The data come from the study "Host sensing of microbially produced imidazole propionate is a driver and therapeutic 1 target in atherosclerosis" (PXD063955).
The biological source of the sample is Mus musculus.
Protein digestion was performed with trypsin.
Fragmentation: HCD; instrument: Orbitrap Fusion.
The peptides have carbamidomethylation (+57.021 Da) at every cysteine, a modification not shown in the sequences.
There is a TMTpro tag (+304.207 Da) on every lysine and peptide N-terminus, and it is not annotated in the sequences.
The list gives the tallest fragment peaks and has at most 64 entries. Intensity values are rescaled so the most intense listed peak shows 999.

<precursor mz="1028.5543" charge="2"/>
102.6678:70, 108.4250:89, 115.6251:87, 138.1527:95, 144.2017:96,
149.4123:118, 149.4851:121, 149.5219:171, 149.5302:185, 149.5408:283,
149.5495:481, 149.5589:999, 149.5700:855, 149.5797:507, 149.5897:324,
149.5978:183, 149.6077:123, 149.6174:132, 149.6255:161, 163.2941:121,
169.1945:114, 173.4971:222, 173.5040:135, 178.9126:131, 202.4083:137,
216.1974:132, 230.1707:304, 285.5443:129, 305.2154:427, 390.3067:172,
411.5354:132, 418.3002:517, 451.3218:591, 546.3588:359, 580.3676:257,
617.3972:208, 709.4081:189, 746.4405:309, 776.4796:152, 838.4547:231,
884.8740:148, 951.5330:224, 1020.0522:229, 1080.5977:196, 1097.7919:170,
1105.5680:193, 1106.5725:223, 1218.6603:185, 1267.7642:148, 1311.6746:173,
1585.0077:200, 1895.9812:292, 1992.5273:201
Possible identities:
#1 LQAETEELEEEK - very strong
Chemical formula: C76[13C]14H148N16[15N]4O33; Mass error: +3.5 ppm; Explained intensity: 32%; Bond coverage: 9 of 11; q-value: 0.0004; Protein: Fos-related antigen 2 (Fosl2, P47930); Residues: 152-163; Organism: Mus musculus; Order taken from the database: T5-E7
Fragment assignments:
y1	451.3218
y2	580.3676
y3	709.4081
y4	838.4547
y5	951.5330
b1	418.3002
b2	546.3588
b3	617.3972
b4	746.4405
b7	1105.5680
b8	1218.6603
a1	390.3067
whole tag	305.2154
b7 13C	1106.5725